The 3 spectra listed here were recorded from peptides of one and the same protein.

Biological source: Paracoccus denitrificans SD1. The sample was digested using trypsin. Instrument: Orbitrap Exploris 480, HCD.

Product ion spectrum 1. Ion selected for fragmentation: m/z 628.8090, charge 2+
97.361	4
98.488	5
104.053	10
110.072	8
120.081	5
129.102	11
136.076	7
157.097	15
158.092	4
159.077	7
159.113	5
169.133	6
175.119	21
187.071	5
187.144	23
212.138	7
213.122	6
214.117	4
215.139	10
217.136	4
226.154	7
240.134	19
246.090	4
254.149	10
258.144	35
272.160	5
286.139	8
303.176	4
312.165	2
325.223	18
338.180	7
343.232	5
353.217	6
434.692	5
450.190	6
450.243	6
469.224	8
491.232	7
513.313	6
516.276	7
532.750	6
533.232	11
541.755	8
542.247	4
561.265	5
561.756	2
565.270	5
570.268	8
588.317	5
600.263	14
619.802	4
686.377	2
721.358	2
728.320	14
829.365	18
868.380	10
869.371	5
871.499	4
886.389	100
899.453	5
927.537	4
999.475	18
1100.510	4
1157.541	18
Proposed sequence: VGTLGTQMMYR - 99%
Explained peaks:
immonium M 104.053
a2+ 129.102
immonium Y 136.076
b2+ 157.097
y1-NH3+ 158.092
GT internal 159.077
y1+ 175.119
TL-CO internal 187.144
TL internal 215.139
b3-H2O+ 240.134
GTL-H2O internal 254.149
b3+ 258.144
GTL internal 272.160
y2+ 338.180
b4-H2O+ 353.217
y7-H2O++ 434.692
y3+ 469.224
y8-H2O++ 491.232
y9-H2O++ 541.755
y9-NH3++ 542.247
y10-H2O++ 570.268
y4+ 600.263
prec-H2O++ 619.802
y5+ 728.320
y6+ 829.365
y7-H2O+ 868.380
y7-NH3+ 869.371
y7+ 886.389
y8+ 999.475
y9+ 1100.510
y10+ 1157.541

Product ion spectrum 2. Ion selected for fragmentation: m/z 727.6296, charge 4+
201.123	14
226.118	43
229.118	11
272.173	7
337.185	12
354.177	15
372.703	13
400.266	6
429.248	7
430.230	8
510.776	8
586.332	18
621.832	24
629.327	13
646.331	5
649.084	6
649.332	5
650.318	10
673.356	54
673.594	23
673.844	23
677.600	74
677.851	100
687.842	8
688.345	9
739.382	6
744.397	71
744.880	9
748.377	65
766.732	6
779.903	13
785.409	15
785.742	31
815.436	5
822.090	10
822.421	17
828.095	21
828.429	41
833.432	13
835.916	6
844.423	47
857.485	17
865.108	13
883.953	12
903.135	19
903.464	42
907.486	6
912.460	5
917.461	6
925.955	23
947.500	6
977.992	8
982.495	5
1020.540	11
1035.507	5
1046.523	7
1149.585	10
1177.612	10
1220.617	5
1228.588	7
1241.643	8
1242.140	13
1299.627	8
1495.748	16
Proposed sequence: SIPQQGGGPIERPEQLAEYLASGEKPR - 99%
Explained peaks:
b2+ 201.123
y2+ 272.173
y6++ 337.185
PQQ internal 354.177
y7++ 372.703
y3+ 400.266
y8++ 429.248
y9++ 510.776
y5+ 586.332
b7-H2O+ 650.318
y6+ 673.356
y25++++ 677.600
y25++++ M+1 677.851
y7+ 744.397
y22+++ 785.409
y22+++ M+1 785.742
b9+ 822.421
y23+++ 828.095
y23+++ M+1 828.429
b16-NH3++ 835.916
y15++ 844.423
y8+ 857.485
y25+++ 903.135
y25+++ M+1 903.464
y17-H2O++ 977.992
y9+ 1020.540
b11-H2O+ 1046.523
y10+ 1149.585
y22++ 1177.612
b12+ 1220.617
y23++ 1241.643
y23++ M+1 1242.140
Another precursor seems to contribute: IDSTTGLPVAGSGHMIWIGDR, 3+, precursor 728.37. Ions: b2+ 229.118, y5+ 646.331, y11+ 1228.588, y12+ 1299.627, y14+ 1495.748

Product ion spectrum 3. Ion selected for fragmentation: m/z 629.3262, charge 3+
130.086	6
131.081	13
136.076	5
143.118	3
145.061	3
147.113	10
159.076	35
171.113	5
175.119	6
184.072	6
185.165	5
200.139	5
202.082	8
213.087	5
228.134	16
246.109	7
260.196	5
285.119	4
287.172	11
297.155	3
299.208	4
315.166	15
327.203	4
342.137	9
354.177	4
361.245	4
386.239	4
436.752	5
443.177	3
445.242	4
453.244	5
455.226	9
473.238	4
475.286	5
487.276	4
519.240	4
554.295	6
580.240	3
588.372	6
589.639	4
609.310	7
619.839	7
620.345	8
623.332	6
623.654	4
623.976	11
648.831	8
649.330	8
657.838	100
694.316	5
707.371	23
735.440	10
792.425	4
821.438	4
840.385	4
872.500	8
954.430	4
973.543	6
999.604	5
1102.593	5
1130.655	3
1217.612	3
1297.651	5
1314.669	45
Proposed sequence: TGSGGLVPDETHFLNTLK - 99%
Explained peaks:
y1-NH3+ 130.086
a2+ 131.081
GL-CO internal 143.118
GS internal 145.061
y1+ 147.113
b2+ 159.076
GL internal 171.113
GSG-H2O internal 184.072
LN-CO internal 200.139
GSG internal 202.082
PD internal 213.087
LN internal 228.134
b3+ 246.109
y2+ 260.196
b4-H2O+ 285.119
SGGL internal 315.166
GGLV internal 327.203
b5-H2O+ 342.137
y3+ 361.245
y7++ 436.752
PDET internal 443.177
a6+ 445.242
b6-H2O+ 455.226
b6+ 473.238
y4+ 475.286
y8++ 487.276
b7-H2O+ 554.295
PDETH internal 580.240
y5+ 588.372
y10++ 609.310
prec-NH3+++ 623.654
y11-H2O++ 648.831
y11-NH3++ 649.330
y11++ 657.838
y12++ 707.371
y6+ 735.440
y14++ 792.425
y7+ 872.500
y8+ 973.543
y9+ 1102.593
y10+ 1217.612
y11-NH3+ 1297.651
y11+ 1314.669

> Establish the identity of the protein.
Glutamate--cysteine ligase (Pden_2845, A1B5Y5).

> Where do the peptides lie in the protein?
SIPQQGGGPIERPEQLAEYLASGEKPR (2-28), VGTLGTQMMYR (168-178), TGSGGLVPDETHFLNTLK (408-425).

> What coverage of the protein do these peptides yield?
56 of its 459 residues (12%).